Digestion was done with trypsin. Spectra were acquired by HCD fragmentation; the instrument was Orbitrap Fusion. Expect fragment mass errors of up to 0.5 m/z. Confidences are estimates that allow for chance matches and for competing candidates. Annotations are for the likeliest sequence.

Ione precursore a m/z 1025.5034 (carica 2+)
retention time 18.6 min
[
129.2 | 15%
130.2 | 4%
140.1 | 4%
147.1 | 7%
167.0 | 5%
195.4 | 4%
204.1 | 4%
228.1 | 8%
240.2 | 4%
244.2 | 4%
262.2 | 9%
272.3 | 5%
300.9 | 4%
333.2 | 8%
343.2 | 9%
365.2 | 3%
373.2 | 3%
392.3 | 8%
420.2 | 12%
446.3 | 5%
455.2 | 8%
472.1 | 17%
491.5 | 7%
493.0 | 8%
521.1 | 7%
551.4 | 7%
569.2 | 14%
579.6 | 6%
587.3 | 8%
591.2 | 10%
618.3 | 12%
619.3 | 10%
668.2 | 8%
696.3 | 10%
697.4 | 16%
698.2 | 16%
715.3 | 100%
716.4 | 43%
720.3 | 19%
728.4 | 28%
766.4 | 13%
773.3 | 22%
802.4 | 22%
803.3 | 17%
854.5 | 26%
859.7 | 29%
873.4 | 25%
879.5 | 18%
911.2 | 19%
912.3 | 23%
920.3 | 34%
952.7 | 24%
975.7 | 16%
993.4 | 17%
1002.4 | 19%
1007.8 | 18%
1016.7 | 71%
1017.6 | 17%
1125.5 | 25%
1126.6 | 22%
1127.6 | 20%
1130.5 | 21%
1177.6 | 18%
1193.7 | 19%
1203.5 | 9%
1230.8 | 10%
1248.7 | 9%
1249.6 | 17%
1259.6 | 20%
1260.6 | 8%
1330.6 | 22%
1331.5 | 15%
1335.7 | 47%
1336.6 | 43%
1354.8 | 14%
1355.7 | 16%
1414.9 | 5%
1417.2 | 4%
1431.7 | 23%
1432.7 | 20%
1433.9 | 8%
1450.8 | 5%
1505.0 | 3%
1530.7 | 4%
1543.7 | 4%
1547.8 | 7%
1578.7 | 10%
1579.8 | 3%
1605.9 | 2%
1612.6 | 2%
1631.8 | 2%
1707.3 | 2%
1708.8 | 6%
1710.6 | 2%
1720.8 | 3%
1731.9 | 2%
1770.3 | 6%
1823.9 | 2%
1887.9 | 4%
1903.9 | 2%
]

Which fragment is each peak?
147.1 [y1+], 262.2 [y2+], 333.2 [y3+], 420.2 [y4+], 521.1 [y5+], 618.3 [y6+], 715.3 [y7+], 802.4 [y8+], 873.4 [y9+], 1002.4 [y10+], 1130.5 [y11+], 1259.6 [y12+], 1330.6 [y13+], 1431.7 [y14+], 1578.7 [y15+], 854.5 [y16++], 228.1 [b2+], 343.2 [b3+], 472.1 [b4+], 619.3 [b5+], 720.3 [b6+], 920.3 [b8+], 1177.6 [b10+], 1248.7 [b11+], 1335.7 [b12+], 1432.7 [b13+], 1903.9 [b18+], 244.2 [y2-H2O+], 697.4 [y7-H2O+], 455.2 [b4-NH3+], 773.3 [b7-H2O+], 591.2 [a5+], 1016.7 [precursor-H2O++], 716.4 [y7+ isotope], 1260.6 [y12+ isotope], 1331.5 [y13+ isotope], 1336.6 [b12+ isotope], 1433.9 [b13+ isotope], 1579.8 [y15+ isotope]

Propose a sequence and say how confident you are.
{"VKDEFTAEKEASPPTSADK": 0.99}

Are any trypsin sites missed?
missed=2; after K2 and K9.